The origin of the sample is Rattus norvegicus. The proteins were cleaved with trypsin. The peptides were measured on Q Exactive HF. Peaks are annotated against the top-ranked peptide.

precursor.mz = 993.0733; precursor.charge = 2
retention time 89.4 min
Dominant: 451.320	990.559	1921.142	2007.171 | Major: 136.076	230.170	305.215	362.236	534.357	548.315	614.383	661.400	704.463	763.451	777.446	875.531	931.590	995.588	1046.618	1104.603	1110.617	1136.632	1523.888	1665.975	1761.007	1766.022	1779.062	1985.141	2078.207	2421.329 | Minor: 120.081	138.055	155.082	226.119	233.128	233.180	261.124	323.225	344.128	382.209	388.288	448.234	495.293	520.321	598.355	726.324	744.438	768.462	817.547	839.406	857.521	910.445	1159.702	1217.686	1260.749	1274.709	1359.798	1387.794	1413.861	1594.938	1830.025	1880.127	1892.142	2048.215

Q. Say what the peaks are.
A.
451.320 y1 +K(tmtpro)
598.355 y2 +M(ox)
768.462 y4 +GI
995.588 y6 +NI
1110.617 y7 +N(deam)
362.236 b1 +(tmtpro)-G
548.315 b2 +W
661.400 b3 +L
875.531 b5 +TI
990.559 b6 +N(deam)
1104.603 b7 +N
1217.686 b8 +I
1274.709 b9 +G
1387.794 b10 +I
534.357 y2-64
704.463 y4-64
817.547 y5-64
931.590 y6-64
1046.618 y7-64
1159.702 y8-64
1260.749 y9-64
744.438 b4-18
857.521 b5-18
520.321 a2
1359.798 a10
1985.141 p
305.215 whole tag

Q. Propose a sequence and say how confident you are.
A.
- (tmtpro)-GWLTIN(deam)NIGIM(ox)K(tmtpro) [99%]